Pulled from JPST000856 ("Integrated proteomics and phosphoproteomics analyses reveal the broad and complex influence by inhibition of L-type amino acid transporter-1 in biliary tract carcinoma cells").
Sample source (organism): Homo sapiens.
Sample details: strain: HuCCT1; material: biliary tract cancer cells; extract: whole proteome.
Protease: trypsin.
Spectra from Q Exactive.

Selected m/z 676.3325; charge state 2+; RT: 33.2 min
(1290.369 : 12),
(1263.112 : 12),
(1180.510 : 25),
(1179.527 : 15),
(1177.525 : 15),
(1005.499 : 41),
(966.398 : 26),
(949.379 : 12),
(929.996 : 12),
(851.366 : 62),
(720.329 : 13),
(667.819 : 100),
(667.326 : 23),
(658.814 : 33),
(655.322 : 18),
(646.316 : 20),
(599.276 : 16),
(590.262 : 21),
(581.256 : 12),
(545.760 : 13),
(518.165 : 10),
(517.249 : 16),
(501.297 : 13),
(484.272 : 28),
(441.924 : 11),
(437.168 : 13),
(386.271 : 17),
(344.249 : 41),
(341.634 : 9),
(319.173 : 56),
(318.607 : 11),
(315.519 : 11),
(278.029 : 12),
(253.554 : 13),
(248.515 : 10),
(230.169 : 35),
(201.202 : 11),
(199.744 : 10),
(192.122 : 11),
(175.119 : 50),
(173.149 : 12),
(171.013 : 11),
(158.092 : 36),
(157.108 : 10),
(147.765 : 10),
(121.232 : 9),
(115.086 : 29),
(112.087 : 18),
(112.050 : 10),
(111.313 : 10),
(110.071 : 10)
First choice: [+229.1629]-RDMASNEGSR
Confidence in the match: 99%
Elemental formula: C49[13C]4H91N18[15N]O20S; Monoisotopic mass: 1350.6513 Da; Mass error: -0.6 ppm; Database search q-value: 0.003; Protein's organism: Homo sapiens; Precursor neutral mass: 1350.650 Da; Order not fixed by the main ion series: A4-E7
Peaks accounted for: 112.087 (R-NH3 immonium); 157.108 (y1-H2O); 158.092 (y1-NH3); 175.119 (y1); 230.169 (whole tag); 319.173 (y3); 386.271 (b1); 484.272 (b2-NH3); 501.297 (b2); 517.249 (b7++); 545.760 (b8++); 667.326 (precursor-H2O++); 667.819 (precursor-NH3++); 720.329 (y7); 851.366 (y8); 966.398 (y9)